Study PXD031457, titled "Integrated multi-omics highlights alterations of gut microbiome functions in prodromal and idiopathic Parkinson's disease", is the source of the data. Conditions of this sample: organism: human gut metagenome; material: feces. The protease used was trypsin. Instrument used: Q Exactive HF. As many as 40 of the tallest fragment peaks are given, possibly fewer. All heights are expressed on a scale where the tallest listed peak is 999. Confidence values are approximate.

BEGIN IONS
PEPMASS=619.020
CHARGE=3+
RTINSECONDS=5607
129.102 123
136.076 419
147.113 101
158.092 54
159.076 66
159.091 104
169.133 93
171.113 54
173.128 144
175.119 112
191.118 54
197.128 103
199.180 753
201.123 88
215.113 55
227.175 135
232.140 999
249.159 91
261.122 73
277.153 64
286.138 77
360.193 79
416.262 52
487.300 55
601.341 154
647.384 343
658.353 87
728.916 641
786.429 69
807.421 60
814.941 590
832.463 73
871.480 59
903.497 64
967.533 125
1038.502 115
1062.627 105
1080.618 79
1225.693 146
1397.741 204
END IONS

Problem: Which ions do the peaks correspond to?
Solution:
y_1: 175.12
y_2: 232.14
y_6: 658.35
y_12^2: 647.38
y_13^2: 728.92
y_14^2: 786.43
y_15^2: 814.94
b_2: 227.18
y_1-NH3: 158.09
y_2-NH3: 215.11
y_9-NH3: 967.53
y_10-NH3: 1080.62
b_16-NH3^2: 832.46
a_2: 199.18
int. PV-CO: 169.13
int. IG: 171.11
int. PV: 197.13
int. YP: 261.12
int. IGS[Formyl]: 286.14
int. YPV: 360.19
Y immonium: 136.08

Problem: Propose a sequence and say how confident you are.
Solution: {"LIGS[Formyl]YPVIGIRPTIDGR": "90%"}